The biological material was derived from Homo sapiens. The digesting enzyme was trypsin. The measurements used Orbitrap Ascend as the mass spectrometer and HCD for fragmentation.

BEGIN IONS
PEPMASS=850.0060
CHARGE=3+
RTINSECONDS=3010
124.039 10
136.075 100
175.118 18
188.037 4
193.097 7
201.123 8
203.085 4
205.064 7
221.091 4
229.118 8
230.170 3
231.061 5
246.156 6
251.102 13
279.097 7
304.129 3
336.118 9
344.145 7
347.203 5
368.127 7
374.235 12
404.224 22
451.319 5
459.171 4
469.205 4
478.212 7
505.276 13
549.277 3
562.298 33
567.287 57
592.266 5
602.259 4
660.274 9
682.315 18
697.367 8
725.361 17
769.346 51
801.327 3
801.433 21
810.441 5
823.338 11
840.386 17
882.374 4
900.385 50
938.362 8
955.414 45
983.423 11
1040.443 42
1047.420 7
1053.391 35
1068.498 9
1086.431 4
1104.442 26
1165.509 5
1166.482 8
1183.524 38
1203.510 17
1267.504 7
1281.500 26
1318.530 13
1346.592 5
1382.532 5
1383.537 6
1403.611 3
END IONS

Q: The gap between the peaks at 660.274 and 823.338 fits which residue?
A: Subtraction gives 163.064, which matches the residue mass of tyrosine (Y) (163.063).

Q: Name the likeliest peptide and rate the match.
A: [TMTpro]-S[Phospho]MGYDDLDYGM[Oxidation]MSDYGTAR
Chance of being right: 99%

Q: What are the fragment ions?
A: 175.118 (y1); 246.156 (y2); 347.203 (y3); 404.224 (y4); 567.287 (y5); 682.315 (y6); 769.346 (y7); 900.385 (y8); 1047.420 (y9); 1104.442 (y10); 1267.504 (y11); 1382.532 (y12); 660.274 (b3); 823.338 (b4); 938.362 (b5); 1053.391 (b6); 1166.482 (b7); 1281.500 (b8); 549.277 (y5-H2O); 882.374 (y8-H2O); 983.423 (y9-CH4SO); 1040.443 (y10-CH4SO); 1086.431 (y10-H2O); 1203.510 (y11-CH4SO); 1318.530 (y12-CH4SO); 505.276 (b2-H3PO4); 562.298 (b3-H3PO4); 725.361 (b4-H3PO4); 840.386 (b5-H3PO4); 955.414 (b6-H3PO4); 1068.498 (b7-H3PO4); 1183.524 (b8-H3PO4); 1346.592 (b9-H3PO4); 1403.611 (b10-H3PO4); 193.097 (int(GY-CO)); 201.123 (int(DL-CO)); 205.064 (int(GM[Oxidation])); 221.091 (int(GY)); 229.118 (int(DL)); 231.061 (int(DD)); 251.102 (int(YD-CO)); 279.097 (int(YD)); 336.118 (int(GYD)); 344.145 (int(DDL)); 368.127 (int(YGM[Oxidation])); 459.171 (int(DDLD)); 136.075 (Imm-Y); 1383.537 (y12 isotope)

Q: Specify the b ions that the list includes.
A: b3, b4, b5, b6, b7 and b8.

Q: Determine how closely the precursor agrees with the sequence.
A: The deviation from the calculated m/z of 850.0061 is -0.2 ppm.

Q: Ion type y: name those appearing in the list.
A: y1, y2, y3, y4, y5, y6, y7, y8, y9, y10, y11 and y12.

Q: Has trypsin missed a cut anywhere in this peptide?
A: No missed sites.